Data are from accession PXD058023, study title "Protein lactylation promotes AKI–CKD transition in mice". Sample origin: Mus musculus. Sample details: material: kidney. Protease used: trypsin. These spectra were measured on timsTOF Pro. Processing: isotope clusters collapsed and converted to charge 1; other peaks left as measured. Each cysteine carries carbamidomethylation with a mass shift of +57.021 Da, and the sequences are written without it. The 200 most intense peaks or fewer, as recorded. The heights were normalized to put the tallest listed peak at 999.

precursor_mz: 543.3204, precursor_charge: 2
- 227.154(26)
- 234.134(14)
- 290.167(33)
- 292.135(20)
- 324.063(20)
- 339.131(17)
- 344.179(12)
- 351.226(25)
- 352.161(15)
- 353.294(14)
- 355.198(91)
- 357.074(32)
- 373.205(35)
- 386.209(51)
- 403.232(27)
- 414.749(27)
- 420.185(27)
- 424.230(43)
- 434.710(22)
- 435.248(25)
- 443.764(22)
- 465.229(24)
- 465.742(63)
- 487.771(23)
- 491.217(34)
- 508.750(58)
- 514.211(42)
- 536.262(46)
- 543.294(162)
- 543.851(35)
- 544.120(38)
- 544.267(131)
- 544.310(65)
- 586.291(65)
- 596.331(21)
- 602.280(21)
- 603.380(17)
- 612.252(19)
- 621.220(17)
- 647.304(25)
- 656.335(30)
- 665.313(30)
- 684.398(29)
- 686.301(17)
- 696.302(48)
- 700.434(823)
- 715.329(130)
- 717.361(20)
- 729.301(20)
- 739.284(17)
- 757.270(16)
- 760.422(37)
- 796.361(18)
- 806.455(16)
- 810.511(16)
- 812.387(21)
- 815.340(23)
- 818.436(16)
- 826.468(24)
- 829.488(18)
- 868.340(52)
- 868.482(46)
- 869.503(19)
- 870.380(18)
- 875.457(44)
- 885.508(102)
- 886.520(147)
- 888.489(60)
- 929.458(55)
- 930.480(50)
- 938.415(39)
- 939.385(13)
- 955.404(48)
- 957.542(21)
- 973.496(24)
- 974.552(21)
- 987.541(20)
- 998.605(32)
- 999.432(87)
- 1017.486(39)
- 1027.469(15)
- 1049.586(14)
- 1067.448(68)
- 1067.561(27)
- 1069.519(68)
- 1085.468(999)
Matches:
1. SLGQPIK[+86.0368]TR - 0.85
2. another sequence or form - 0.15
Molecular formula: C47H84N14O15; Mass error: +2.0 ppm; Cleavages seen: 6 of 8; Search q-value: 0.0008; Protein match: Heat shock 70 kDa protein 4 (Hspa4, Q61316); Order not fixed by the main ion series: K7-R9
Peak annotations: b_4 = 386.209, y_6^2 = 414.749, b_6 = 596.331, y_4 = 603.380, y_5 = 700.434, y_7-17 = 868.482, y_7 = 885.508, y_8 = 998.605